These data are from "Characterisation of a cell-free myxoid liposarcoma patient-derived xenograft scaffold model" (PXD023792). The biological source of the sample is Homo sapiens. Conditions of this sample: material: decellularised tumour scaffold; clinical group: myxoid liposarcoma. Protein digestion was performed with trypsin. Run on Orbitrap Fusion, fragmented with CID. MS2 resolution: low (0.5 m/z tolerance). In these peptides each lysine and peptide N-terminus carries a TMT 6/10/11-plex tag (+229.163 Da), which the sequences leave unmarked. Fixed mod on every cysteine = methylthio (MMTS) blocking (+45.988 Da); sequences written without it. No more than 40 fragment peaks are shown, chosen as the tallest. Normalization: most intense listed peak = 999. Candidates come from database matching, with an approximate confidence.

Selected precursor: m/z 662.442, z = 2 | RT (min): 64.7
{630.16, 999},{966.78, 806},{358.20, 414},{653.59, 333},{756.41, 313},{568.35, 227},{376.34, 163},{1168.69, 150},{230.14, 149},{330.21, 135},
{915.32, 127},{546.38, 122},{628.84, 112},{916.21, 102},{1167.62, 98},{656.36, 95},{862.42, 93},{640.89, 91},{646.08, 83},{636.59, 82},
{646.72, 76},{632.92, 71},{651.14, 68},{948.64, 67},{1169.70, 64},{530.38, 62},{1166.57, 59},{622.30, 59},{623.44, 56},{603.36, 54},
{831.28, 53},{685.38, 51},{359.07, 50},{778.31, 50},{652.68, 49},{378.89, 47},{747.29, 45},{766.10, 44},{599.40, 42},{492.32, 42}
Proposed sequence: QPLPLGLK
Posterior probability: 0.80
Close rivals: QPLPLGIK [0.15]
The I/L forms fit the peaks equally well.
Peak identities under the best match:
{630.16, 999} = unknown,{966.78, 806} = y7+,{358.20, 414} = b1+,{653.59, 333} = prec-H2O++,{756.41, 313} = y5+,{568.35, 227} = b3+,{376.34, 163} = y1+,{1168.69, 150} = unknown,{230.14, 149} = unknown,{330.21, 135} = a1+,
{915.32, 127} = unknown,{546.38, 122} = y3+,{628.84, 112} = unknown,{916.21, 102} = unknown,{1167.62, 98} = unknown,{656.36, 95} = unknown,{862.42, 93} = unknown,{640.89, 91} = unknown,{646.08, 83} = unknown,{636.59, 82} = unknown,
{646.72, 76} = unknown,{632.92, 71} = unknown,{651.14, 68} = unknown,{948.64, 67} = b7+,{1169.70, 64} = unknown,{530.38, 62} = unknown,{1166.57, 59} = unknown,{622.30, 59} = unknown,{623.44, 56} = unknown,{603.36, 54} = unknown,
{831.28, 53} = unknown,{685.38, 51} = unknown,{359.07, 50} = b1+ isotope,{778.31, 50} = unknown,{652.68, 49} = unknown,{378.89, 47} = y5++,{747.29, 45} = unknown,{766.10, 44} = unknown,{599.40, 42} = unknown,{492.32, 42} = unknown